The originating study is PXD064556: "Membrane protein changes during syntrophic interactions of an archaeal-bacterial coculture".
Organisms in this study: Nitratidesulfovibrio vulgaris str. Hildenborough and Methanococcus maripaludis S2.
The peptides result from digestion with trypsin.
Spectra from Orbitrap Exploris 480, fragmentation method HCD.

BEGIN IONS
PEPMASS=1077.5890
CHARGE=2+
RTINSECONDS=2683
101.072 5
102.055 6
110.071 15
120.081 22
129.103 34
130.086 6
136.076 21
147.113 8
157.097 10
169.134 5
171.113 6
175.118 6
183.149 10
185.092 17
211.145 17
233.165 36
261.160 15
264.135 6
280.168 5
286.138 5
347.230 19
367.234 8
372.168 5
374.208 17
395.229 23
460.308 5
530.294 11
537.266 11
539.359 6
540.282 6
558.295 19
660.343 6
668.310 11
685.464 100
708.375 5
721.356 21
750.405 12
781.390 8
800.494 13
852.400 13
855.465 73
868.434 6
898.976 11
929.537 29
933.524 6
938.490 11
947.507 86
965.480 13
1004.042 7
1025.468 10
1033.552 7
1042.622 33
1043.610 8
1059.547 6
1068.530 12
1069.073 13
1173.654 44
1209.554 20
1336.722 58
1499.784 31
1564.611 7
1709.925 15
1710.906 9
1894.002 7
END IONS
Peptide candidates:
- FIPSPLYYMIEDPKISLK (prob. 0.99)
Modified residues: none
Monoisotopic mass: 2153.1483 Da
Matched intensity: 80%
Source protein: Phosphoadenosine phosphosulfate reductase (MMP1681, Q6LWM8)
Residues the ladder does not order: P5-L6, P13-K14, S16-L17
Labelled peaks:
mz,ion
102.06,Imm-E
120.08,Imm-F
129.10,y1-H2O
130.09,y1-NH3
136.08,Imm-Y
147.11,y1
157.10,int(PS-CO)
183.15,int(IP-CO)
185.09,int(PS)
211.15,int(IP)
233.17,a2
261.16,b2
347.23,y3
374.21,int(PLY)
395.23,int(IPSP)
460.31,y4
539.36,int(PKISL)
558.30,int(PSPLY)
660.34,y11-NH3^2
668.31,int(PLYYM)
685.46,y6
721.36,int(PSPLYY)
750.41,y12^2
800.49,y7
855.47,y14^2
898.98,y15^2
929.54,y8
938.49,y16-H2O^2
947.51,y16^2
1004.04,y17^2
1042.62,y9
1069.07,precursor-NH3^2
1173.65,y10
1336.72,y11
1499.78,y12
1709.93,y14
1894.00,y16